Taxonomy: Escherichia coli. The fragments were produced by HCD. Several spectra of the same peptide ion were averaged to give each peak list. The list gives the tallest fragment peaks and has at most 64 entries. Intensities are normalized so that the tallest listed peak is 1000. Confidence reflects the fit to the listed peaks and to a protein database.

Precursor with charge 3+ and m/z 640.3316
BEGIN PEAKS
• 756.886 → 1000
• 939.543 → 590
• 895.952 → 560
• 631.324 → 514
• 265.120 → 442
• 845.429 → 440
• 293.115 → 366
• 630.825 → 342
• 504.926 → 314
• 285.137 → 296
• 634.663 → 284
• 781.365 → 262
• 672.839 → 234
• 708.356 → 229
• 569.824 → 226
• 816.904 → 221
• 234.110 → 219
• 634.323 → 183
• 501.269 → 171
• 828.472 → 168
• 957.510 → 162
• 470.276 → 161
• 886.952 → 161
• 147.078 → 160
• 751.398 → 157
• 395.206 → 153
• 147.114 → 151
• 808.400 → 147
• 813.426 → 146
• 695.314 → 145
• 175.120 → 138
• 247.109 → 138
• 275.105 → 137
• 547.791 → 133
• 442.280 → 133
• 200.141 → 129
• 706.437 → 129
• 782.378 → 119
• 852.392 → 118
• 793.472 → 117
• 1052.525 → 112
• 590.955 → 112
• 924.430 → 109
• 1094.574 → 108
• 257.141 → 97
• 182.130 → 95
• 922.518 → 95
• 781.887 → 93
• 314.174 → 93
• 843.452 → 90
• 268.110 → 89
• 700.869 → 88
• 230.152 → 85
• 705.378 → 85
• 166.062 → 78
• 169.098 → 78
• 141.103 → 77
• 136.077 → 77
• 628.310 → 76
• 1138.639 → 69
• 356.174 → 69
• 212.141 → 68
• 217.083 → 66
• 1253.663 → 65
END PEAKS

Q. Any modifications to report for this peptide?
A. None to report.

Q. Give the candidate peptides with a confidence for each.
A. KTGMTFDAQPGRKPGISQ (confidence 0.99)

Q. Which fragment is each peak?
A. y1 147.078 | b2-18 212.141 | y2-17 217.083 | b2 230.152 | y2 234.110 | y9^2 470.276 | y5 501.269 | y11^2 569.824 | precursor-17^3 634.663 | y13^2 700.869 | y14^2 751.398 | b7 781.365 | b7 M+1 782.378 | y15-17^2 808.400 | b16^2 843.452 | y16^2 845.429 | b8 852.392 | y17^2 895.952 | y9-17 922.518 | y9 939.543 | y11 1138.639 | y12 1253.663

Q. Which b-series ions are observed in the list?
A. b2, b7, b8 and b16.